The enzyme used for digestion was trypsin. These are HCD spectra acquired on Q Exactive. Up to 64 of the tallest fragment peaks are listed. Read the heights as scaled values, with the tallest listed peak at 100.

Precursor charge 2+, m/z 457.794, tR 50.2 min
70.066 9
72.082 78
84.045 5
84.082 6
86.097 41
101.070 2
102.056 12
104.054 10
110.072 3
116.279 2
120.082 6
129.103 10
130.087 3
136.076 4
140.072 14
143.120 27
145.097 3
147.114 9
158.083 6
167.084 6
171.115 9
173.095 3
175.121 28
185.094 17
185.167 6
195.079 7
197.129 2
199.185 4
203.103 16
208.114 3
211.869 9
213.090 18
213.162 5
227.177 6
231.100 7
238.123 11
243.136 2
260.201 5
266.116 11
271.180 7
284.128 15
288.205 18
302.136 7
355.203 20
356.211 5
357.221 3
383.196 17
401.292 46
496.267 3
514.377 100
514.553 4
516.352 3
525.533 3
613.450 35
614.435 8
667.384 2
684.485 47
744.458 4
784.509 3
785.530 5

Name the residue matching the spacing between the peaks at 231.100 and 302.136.
Observed 71.036, residue mass 71.037, matched to alanine (A).

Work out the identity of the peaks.
y4: 514.377
imm(V): 72.082
y6: 684.485
y3: 401.292
imm(L/I): 86.097
y5: 613.450
y1: 175.121
internal AV-28: 143.120
b2-18: 213.090
y2: 288.205
b4-18: 383.196
a2: 203.103
b3-18: 284.128
a1: 102.056
internal AV: 171.115
b3: 302.136
y2-17: 271.180
b2: 231.100
internal LL: 227.177
internal VL-28: 185.167
internal VL: 213.162
imm(E-18): 84.045
y7: 785.530
internal LL-28: 199.185
internal TA: 173.095
internal TA-28: 145.097

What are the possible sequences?
ETAVLLLR - very high, 99%

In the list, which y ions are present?
y1, y2, y3, y4, y5, y6 and y7.